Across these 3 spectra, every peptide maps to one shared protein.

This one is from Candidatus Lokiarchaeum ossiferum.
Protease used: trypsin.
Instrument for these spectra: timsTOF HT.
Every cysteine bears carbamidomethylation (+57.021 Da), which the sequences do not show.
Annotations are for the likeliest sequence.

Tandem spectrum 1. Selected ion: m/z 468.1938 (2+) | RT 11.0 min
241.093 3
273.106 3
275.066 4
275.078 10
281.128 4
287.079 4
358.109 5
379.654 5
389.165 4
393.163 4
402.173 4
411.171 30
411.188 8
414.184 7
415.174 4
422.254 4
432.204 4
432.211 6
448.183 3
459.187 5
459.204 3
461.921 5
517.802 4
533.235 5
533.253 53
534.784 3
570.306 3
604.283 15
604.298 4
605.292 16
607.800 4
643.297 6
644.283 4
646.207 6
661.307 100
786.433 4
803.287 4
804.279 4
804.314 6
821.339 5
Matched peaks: {"y3": 432.20, "y4": 533.25, "y5": 604.28, "y6": 661.31, "y7": 821.34, "y7 2+": 411.17, "b3": 275.08, "y3-NH3": 415.17, "y6-H2O": 643.30, "y6-NH3": 644.28, "y7-NH3": 804.31, "y7-H2O 2+": 402.17, "b7-H2O": 646.21, "precursor-H2O 2+": 459.19}
Sequence: GGCGATCPR (99%)

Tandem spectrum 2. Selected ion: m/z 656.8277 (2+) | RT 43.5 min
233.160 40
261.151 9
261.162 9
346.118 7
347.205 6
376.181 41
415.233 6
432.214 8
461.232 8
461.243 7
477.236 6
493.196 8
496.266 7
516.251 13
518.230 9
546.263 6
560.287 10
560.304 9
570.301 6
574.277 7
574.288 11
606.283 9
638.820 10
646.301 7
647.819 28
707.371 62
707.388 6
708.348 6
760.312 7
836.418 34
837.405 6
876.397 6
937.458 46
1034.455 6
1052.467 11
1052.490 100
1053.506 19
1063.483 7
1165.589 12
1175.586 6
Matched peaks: {"y5": 461.23, "y6": 560.30, "y7": 707.37, "y8": 836.42, "y9": 937.46, "y10": 1052.49, "y11": 1165.59, "b2": 261.16, "b3": 376.18, "b4": 477.24, "b5": 606.28, "y10-NH3 2+": 518.23, "y11-H2O 2+": 574.29, "precursor-H2O 2+": 647.82, "int DTEF": 493.20}
Sequence: FLDTEFVDAGAK (99%)

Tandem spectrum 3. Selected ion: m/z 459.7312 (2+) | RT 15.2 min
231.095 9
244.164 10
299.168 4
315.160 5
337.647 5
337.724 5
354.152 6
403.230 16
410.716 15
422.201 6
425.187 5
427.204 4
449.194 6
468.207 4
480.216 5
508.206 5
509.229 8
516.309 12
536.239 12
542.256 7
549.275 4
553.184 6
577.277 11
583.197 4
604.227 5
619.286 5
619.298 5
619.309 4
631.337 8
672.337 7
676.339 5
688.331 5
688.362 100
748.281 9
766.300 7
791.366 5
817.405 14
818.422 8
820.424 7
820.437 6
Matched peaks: {"y4": 403.23, "y5": 516.31, "y6": 631.34, "y7": 688.36, "y8": 817.41, "b2": 231.10, "y3-NH3": 315.16, "int LAN": 299.17}
Sequence: TEGDLANAK (99%)

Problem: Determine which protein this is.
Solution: NADH:ubiquinone oxidoreductase-like 20kDa subunit domain-containing protein (NEF87_001642, A0ABY6HR48).

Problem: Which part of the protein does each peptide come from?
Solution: TEGDLANAK (68-76), FLDTEFVDAGAK (114-125), GGCGATCPR (377-385).

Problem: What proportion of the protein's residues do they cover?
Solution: In residues: 30 of 450, or 7%.